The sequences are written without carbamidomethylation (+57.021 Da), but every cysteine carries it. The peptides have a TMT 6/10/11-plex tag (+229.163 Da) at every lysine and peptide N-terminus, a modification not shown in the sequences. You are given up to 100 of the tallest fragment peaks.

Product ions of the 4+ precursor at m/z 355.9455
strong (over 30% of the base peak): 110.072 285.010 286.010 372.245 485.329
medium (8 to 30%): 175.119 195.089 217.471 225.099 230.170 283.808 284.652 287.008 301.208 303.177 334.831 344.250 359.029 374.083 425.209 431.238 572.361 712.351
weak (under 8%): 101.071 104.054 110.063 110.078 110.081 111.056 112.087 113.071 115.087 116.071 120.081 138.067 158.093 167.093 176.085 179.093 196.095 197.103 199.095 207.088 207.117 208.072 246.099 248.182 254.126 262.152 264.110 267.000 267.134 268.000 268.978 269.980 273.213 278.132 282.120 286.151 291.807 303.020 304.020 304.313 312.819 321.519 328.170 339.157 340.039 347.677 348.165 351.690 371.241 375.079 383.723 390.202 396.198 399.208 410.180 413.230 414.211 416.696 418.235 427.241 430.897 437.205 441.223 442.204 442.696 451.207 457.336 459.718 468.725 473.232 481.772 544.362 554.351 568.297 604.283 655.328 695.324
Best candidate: AALSHGSHQQR
Confidence: confident, 99%
Modified residues: only the fixed ones | Formula: C56[13C]4H98N21[15N]O18 | Error: -0.4 ppm | Backbone bonds with an ion: 10 of 10 | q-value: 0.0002 | Neutral mass: 1419.753 Da | Order not fixed by the main ion series: none
Peaks accounted for: 101.071 (immonium Q) | 110.072 (immonium H) | 112.087 (immonium R-NH3) | 158.093 (y1-NH3) | 167.093 (internal HG-CO) | 175.119 (y1) | 195.089 (internal HG) | 197.103 (internal SH-CO) | 207.088 (internal SH-H2O) | 225.099 (internal SH) | 230.170 (cleaved tag) | 264.110 (internal SHG-H2O) | 273.213 (a1) | 282.120 (internal SHG) | 283.808 (y7^3+) | 284.652 (y4^2+) | 286.151 (y2-NH3) | 301.208 (b1) | 303.177 (y2) | 312.819 (y8^3+) | 328.170 (y5^2+) | 344.250 (a2) | 347.677 (y6-H2O^2+) | 348.165 (y6-NH3^2+) | 351.690 (precursor-NH3^4+) | 372.245 (b2) | 383.723 (b6^2+) | 410.180 (internal GSHQ) | 413.230 (y3-H2O) | 414.211 (y3-NH3) | 416.696 (y7-NH3^2+) | 418.235 (b7-H2O^2+) | 425.209 (y7^2+) | 427.241 (b7^2+) | 431.238 (y3) | 457.336 (a3) | 459.718 (y8-H2O^2+) | 468.725 (y8^2+) | 485.329 (b3) | 554.351 (b4-H2O) | 568.297 (y4) | 572.361 (b4) | 655.328 (y5) | 695.324 (y6-NH3) | 712.351 (y6)

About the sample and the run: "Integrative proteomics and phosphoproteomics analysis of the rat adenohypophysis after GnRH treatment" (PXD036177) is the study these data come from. The analysed material came from Rattus norvegicus. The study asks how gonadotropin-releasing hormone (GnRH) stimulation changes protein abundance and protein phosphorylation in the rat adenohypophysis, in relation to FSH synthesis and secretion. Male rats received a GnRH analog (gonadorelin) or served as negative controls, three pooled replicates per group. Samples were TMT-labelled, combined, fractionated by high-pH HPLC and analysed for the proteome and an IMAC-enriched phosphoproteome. The sample: material: adenohypophysis; multiplexed conditions: negative control and GnRH (gonadorelin) treated. Peptides were produced with trypsin as the protease. Instrument = Q Exactive HF; fragmentation = HCD.